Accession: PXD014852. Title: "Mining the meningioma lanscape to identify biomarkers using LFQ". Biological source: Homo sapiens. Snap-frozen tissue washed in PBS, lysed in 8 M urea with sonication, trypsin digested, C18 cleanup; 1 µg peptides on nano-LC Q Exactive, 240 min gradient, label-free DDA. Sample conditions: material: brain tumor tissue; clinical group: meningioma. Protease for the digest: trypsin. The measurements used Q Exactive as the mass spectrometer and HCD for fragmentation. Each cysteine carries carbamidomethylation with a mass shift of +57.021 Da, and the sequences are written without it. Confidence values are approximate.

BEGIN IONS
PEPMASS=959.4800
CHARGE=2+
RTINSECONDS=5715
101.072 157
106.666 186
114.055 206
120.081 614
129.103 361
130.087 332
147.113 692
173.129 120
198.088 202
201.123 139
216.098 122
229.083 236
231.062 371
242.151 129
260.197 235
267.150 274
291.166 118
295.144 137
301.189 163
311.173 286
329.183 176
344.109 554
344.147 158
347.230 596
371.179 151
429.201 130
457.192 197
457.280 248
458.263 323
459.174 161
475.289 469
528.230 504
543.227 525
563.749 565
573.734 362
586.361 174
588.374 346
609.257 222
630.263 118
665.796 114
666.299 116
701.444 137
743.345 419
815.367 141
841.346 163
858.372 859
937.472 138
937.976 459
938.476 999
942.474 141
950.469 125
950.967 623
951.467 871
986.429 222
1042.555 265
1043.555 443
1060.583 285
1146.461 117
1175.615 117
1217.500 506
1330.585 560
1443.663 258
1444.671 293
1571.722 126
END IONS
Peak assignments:
| m/z | ion |
|---|---|
| 101.072 | immonium Q |
| 129.103 | y1-H2O |
| 130.087 | y1-NH3 |
| 147.113 | y1 |
| 173.129 | internal SI-CO |
| 198.088 | internal QS-H2O |
| 201.123 | internal SI |
| 216.098 | internal QS |
| 242.151 | internal IQ |
| 260.197 | y2 |
| 311.173 | internal IQS-H2O |
| 329.183 | internal IQS |
| 347.230 | y3 |
| 371.179 | b3 |
| 457.280 | y4-H2O |
| 458.263 | y4-NH3 |
| 475.289 | y4 |
| 543.227 | b5 |
| 573.734 | b10++ |
| 588.374 | y5 |
| 609.257 | b11++ |
| 630.263 | b6 |
| 665.796 | b12++ |
| 666.299 | b12++ M+1 |
| 743.345 | b7 |
| 841.346 | b8-NH3 |
| 858.372 | b8 |
| 950.469 | p-H2O++ |
| 950.967 | p-NH3++ |
| 951.467 | p-NH3++ M+1 |
| 986.429 | b9 |
| 1043.555 | y9-NH3 |
| 1060.583 | y9 |
| 1146.461 | b10 |
| 1175.615 | y10 |
| 1217.500 | b11 |
| 1330.585 | b12 |
| 1443.663 | b13 |
| 1444.671 | b13 M+1 |
| 1571.722 | b14 |
Plausible peptides:
1. (+43.01)-GNRGDSIDQCALIQSIK 65%
Observed mass: 1916.945 Da